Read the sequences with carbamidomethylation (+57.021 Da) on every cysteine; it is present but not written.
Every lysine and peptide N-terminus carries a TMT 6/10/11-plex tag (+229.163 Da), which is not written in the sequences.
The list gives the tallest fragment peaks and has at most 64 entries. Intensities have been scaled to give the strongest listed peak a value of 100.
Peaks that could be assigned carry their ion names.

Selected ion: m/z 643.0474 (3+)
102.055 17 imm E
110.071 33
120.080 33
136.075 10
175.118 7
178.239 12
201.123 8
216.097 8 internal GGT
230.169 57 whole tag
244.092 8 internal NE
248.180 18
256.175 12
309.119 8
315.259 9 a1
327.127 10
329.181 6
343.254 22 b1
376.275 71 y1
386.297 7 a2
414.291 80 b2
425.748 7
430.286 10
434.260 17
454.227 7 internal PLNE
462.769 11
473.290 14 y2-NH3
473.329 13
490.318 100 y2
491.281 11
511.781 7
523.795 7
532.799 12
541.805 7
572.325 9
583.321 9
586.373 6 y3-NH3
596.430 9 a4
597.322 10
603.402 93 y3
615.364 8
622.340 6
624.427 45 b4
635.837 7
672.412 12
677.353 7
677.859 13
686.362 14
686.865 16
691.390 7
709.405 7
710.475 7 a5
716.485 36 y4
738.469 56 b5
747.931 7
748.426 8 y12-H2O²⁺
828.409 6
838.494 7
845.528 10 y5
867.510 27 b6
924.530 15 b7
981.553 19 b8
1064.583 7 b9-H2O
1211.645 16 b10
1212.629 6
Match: LAPLNEGGTELLNK
Chance of being right: 99%
Also possible: none
Mods: only the fixed ones
Elemental formula: C80[13C]8H149N19[15N]2O26
Calculated mass: 1926.1192 Da
Precursor error: +0.6 ppm
Intensity explained: 65%
Bonds covered: 12 of 13
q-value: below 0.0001
Protein match: Leucine zipper transcription factor-like protein 1 (LZTFL1, A0ABI7ZAG7)
Protein positions: 138-151
Precursor neutral mass: 1926.120 Da
Residues whose order the peaks leave open: P3-L4

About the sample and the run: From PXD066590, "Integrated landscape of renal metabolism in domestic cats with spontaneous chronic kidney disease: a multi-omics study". The analysed material came from Felis catus. Experimental condition: material: kidney cortex. The protein sample was treated with trypsin for digestion. The spectra were recorded on Orbitrap Fusion Lumos.